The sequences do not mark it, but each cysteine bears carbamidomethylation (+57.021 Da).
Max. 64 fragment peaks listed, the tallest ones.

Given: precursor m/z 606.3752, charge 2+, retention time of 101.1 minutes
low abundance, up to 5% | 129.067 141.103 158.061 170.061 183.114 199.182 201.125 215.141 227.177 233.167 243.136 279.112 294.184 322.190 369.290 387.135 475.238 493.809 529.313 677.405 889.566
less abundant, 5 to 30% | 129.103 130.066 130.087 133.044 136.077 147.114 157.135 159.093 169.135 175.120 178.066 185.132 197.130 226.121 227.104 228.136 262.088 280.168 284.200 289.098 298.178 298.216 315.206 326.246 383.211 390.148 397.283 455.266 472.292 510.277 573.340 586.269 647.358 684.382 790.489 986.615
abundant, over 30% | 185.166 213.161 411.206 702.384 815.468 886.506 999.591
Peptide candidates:
  LVLAIETPSLR, probability 99%
Modifications: none; Chemical formula: C55H98N14O16; Explained intensity: 50%; Bond coverage: 7 of 10; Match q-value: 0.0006; Protein match: Fibrohexamerin-like (A0A8R2R443); Residues: 110-120; Neutral mass: 1210.736 Da; Order not fixed by the main ion series: L1-V2, P8-L10
Assignments: 175.120 -> y1, 472.292 -> y4, 573.340 -> y5, 702.384 -> y6, 815.468 -> y7, 886.506 -> y8, 999.591 -> y9, 213.161 -> b2, 326.246 -> b3, 397.283 -> b4, 455.266 -> y4-NH3, 185.166 -> a2, 369.290 -> a4, 183.114 -> internal SL-H2O, 201.125 -> internal SL, 215.141 -> internal IE-CO, 243.136 -> internal IE, 280.168 -> internal PSL-H2O, 284.200 -> internal VLA, 298.178 -> internal PSL, 298.216 -> internal LAI

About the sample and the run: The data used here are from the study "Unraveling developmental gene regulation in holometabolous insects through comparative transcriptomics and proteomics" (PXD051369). The specimen is from Bombyx mori. Sample details: material: whole animal; time: egg, freshly laid (white); stage: egg. The proteins had been digested by trypsin. Fragmentation was carried out by HCD, with Orbitrap Exploris 480 as the instrument.